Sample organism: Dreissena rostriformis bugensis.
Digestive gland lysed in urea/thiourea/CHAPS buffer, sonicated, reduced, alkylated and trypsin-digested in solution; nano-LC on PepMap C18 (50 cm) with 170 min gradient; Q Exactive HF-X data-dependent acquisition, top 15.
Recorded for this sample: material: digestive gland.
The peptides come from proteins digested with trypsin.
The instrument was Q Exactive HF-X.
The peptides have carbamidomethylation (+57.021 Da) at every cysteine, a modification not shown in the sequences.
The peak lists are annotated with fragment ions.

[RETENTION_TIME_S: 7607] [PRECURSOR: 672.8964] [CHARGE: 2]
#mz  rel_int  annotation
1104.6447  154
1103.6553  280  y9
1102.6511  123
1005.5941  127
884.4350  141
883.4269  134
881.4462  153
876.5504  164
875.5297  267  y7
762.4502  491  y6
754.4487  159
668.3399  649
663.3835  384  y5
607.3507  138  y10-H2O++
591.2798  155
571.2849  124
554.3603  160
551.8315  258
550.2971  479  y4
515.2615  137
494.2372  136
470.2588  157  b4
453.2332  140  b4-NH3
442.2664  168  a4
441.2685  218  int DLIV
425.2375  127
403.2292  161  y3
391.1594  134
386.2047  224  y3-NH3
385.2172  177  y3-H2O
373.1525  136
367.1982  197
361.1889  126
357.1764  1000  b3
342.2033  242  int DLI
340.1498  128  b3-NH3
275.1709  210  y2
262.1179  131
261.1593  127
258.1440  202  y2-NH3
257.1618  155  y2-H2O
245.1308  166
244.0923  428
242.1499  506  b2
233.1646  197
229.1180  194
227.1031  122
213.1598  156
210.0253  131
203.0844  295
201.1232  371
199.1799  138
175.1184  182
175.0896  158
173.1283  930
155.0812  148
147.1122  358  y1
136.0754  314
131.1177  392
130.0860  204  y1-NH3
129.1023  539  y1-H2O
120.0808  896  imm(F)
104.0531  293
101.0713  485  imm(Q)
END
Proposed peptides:
- IQDLIVLFQQK, near certain
Modifications: none
Calculated monoisotopic mass: 1343.7813 Da
Explained intensity: 50%
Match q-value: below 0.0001
Source protein: EF-hand domain-containing protein (DPMN_071384, A0A9D3Z4I8)
Observed mass: 1343.778 Da
Order taken from the database: I1-Q2